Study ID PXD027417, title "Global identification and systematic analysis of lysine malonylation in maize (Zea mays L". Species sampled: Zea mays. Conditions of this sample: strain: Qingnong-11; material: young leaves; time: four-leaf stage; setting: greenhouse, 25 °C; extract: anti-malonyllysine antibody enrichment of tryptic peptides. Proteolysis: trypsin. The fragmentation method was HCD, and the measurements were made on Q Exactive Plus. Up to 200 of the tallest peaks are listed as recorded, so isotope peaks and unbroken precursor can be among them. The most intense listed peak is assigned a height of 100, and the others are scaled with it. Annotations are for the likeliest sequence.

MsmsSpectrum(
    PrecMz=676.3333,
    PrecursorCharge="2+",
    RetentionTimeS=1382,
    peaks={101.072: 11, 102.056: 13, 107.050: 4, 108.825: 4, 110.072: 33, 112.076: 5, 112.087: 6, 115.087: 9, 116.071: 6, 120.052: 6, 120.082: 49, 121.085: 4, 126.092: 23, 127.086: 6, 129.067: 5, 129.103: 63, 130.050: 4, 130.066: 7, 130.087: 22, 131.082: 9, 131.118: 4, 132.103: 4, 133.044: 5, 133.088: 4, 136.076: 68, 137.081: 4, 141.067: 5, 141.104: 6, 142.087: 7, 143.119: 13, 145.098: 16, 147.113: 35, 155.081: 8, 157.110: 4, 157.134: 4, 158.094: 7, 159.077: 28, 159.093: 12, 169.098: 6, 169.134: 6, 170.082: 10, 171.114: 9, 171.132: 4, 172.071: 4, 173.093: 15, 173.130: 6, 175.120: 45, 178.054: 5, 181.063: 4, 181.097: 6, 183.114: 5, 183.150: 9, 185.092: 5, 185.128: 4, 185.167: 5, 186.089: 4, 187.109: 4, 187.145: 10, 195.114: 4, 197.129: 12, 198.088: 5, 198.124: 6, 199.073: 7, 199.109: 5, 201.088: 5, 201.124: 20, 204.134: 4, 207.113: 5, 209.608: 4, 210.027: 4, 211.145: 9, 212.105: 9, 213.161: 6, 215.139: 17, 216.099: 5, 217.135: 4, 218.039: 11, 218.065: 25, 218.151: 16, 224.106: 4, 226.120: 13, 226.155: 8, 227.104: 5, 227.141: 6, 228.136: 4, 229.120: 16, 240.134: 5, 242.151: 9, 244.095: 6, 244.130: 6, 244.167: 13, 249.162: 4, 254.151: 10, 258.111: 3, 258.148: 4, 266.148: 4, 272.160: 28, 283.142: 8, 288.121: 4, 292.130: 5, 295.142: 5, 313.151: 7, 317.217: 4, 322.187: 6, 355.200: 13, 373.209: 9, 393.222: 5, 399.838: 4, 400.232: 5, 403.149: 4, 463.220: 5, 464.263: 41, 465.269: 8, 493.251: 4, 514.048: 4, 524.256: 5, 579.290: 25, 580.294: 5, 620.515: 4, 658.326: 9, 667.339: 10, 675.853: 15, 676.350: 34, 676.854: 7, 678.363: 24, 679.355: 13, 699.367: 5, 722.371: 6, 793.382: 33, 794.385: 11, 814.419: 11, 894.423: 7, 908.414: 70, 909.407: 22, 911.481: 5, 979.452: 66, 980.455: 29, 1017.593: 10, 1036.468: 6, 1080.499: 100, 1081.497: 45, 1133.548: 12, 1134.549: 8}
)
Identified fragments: 175.12 -> y1 +R; 322.19 -> y2 +F; 393.22 -> y3 +A; 464.26 -> y4 +A; 579.29 -> y5 +N(deam); 678.36 -> y6 +V; 793.38 -> y7 +D; 908.41 -> y8 +D; 979.45 -> y9 +A; 1080.50 -> y10 +T; 159.08 -> b2 +TG; 272.16 -> b3 +I; 373.21 -> b4 +T; 157.11 -> y1-H2O; 158.09 -> y1-NH3; 141.07 -> b2-H2O; 254.15 -> b3-H2O; 355.20 -> b4-H2O; 131.08 -> a2; 244.17 -> a3; 143.12 -> GI-CO internal; 145.10 -> TA-CO internal; 155.08 -> TA-H2O internal; 171.11 -> GI internal; 173.09 -> TA internal; 187.15 -> IT-CO internal; 197.13 -> IT-H2O internal; 215.14 -> IT internal; 258.11 -> N(deam)AA internal; 288.12 -> TAD internal; 403.15 -> TADD internal; 112.09 -> Imm-R-NH3; 120.08 -> Imm-F; 121.09 -> Imm-F iso1; 465.27 -> y4 iso1; 580.29 -> y5 iso1; 679.36 -> y6 iso1; 794.39 -> y7 iso1; 909.41 -> y8 iso1; 980.46 -> y9 iso1; 1081.50 -> y10 iso1
Sequence: TGITADDVN(deam)AAFR
Reliability: firm
Modifications: deamidation on N9; Precursor mass error: +7.8 ppm; Share of listed intensity explained: 48%; Bond coverage: 11 of 12; Protein: Glyceraldehyde-3-phosphate dehydrogenase (GAPB, A0A8J8Y5K4); Observed mass: 1350.652 Da; Residues the ladder does not order: T1-G2